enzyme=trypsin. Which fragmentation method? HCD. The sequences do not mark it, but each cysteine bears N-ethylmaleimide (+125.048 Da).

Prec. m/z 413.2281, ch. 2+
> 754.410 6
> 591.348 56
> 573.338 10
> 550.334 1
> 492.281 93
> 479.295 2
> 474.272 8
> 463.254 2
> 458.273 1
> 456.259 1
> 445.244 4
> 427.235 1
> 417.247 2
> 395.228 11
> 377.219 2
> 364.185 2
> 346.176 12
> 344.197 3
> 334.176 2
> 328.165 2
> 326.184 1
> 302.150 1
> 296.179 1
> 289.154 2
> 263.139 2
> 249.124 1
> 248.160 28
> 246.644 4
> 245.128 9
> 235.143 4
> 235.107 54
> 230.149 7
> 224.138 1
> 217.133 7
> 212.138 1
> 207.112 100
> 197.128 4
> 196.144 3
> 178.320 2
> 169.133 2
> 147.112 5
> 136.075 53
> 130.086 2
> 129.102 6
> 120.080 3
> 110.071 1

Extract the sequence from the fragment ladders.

Precursor neutral mass is 824.442 Da (m/z 413.2281, charge state 2+).

The y series goes from the C-terminus, and its starting value is water plus a proton (19.018):
y1 147.112: +128.094 = K
y2 248.160: +101.048 = T
y3 395.228: +147.068 = F
y4 492.281: +97.053 = P
y5 591.348: +99.067 = V
y6 754.410: +163.062 = Y
MH+ exceeds the last y ion by 71.04, corresponding to A

b series (read from the N-terminus; start 1.007, a proton):
b2 235.107: +234.100 = tentatively A + Y, or F + S, or H + P, order unknown
b3 334.176: +99.069 = V

Answer: the peptide is AYVPFTK, with calculated mass 824.443 Da.

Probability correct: 0.99
Ions assigned:
- 120.080: imm F
- 129.102: y1-H2O+
- 130.086: y1-NH3+
- 136.075: imm Y
- 147.112: y1+
- 169.133: int(VP-CO)
- 197.128: int(VP)
- 207.112: a2+
- 217.133: int(PF-CO)
- 230.149: y2-H2O+
- 235.107: b2+
- 235.143: int(YV-CO)
- 245.128: int(PF)
- 246.644: y4++
- 248.160: y2+
- 249.124: int(FT)
- 263.139: int(YV)
- 296.179: y5++
- 328.165: int(PFT-H2O)
- 334.176: b3+
- 344.197: int(VPF)
- 346.176: int(PFT)
- 377.219: y3-H2O+
- 395.228: y3+
- 445.244: int(VPFT)
- 474.272: y4-H2O+
- 492.281: y4+
- 573.338: y5-H2O+
- 591.348: y5+
- 754.410: y6+